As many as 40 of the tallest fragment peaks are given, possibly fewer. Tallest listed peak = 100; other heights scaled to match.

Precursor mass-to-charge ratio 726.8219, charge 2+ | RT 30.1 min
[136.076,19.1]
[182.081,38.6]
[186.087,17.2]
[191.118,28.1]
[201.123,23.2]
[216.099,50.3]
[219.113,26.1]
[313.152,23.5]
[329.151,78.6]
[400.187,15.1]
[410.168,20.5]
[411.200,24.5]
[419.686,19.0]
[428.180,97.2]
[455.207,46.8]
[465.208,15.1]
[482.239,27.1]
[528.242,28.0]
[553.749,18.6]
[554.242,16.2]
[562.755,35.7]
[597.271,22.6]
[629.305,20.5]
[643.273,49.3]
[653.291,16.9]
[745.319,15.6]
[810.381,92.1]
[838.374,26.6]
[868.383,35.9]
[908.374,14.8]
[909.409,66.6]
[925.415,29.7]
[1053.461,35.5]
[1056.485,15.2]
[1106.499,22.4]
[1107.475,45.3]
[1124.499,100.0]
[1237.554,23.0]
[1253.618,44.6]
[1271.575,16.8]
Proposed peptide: TNPNTDPQGQAFY
Match confidence: 0.99
Modified residues: none
Calculated monoisotopic mass: 1451.6317 Da
Matched intensity: 73%
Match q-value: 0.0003
Protein match: Molybdate ABC transporter periplasmic substrate-binding protein (FEAC_29540, A0A0D8FQA8)
Location: 143-155
Observed mass: 1451.629 Da
Termini: one end was not made by the enzyme
Matched peaks: 182.081 (y1); 329.151 (y2); 400.187 (y3); 810.381 (y7); 1237.554 (y11); 216.099 (b2); 313.152 (b3); 528.242 (b5); 643.273 (b6); 868.383 (b8); 925.415 (b9); 1053.461 (b10); 1124.499 (b11); 1271.575 (b12); 410.168 (b4-17); 908.374 (b9-17); 1106.499 (b11-18); 1107.475 (b11-17); 186.087 (internal QG); 191.118 (internal AF-28); 219.113 (internal AF); 411.200 (internal PQGQ); 428.180 (internal PNTD); 482.239 (internal PQGQA); 629.305 (internal PQGQAF); 653.291 (internal PNTDPQ); 136.076 (imm. Y)

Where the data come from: Species sampled: Ferrimicrobium acidiphilum DSM 19497. Recorded for this sample: strain: DSM 19497; material: cells. The protease here was trypsin. Acquisition: HCD on Orbitrap Fusion.